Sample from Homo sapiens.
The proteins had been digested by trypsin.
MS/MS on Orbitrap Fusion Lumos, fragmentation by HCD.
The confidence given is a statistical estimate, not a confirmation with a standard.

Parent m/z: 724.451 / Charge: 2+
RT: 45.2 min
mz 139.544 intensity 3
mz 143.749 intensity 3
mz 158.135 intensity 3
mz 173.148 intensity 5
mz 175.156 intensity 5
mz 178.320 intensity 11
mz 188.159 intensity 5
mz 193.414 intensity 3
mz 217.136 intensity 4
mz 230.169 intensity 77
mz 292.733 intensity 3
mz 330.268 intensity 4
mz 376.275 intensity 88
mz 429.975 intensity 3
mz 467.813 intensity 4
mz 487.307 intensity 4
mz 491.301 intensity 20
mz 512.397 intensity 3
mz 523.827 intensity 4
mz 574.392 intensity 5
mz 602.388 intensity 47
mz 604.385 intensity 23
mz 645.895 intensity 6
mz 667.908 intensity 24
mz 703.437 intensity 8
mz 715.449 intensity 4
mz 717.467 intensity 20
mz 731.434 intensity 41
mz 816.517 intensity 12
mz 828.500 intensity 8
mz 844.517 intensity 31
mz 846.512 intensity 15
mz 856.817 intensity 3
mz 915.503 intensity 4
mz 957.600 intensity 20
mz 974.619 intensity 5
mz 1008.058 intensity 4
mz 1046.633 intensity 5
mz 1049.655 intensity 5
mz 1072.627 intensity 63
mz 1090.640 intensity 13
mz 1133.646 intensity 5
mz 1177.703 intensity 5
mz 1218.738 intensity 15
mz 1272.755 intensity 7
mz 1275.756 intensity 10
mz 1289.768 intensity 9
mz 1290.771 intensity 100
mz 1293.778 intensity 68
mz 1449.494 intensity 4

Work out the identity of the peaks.
376.275 y1+ +K(tmt), 491.301 y2+ +D, 604.385 y3+ +L, 717.467 y4+ +I, 846.512 y5+ +E, 667.908 y7++ +MK(tmt), 602.388 b3+ +LMK(tmt), 731.434 b4+ +E, 844.517 b5+ +I, 957.600 b6+ +L, 1072.627 b7+ +D, 828.500 y5-H2O+, 217.136 a2+, 574.392 a3+, 703.437 a4+, 816.517 a5+, 715.449 parent-H2O++, 487.307 int(K(tmt)E), 230.169 tag ion

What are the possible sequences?
LMK(tmt)EILDK(tmt) (prob. 0.99)

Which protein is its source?
Heat shock protein HSP 90-beta (HSP90AB1, P08238), residues 566 to 573; it is shared, with other genes numbering 2.

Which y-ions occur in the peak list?
y1, y2, y3, y4, y5 and y7.

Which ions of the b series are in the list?
b3, b4, b5, b6 and b7.

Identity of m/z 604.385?
m/z 604.385 is due to y3+, that is, the last 3 residues (LDK), charge 1+.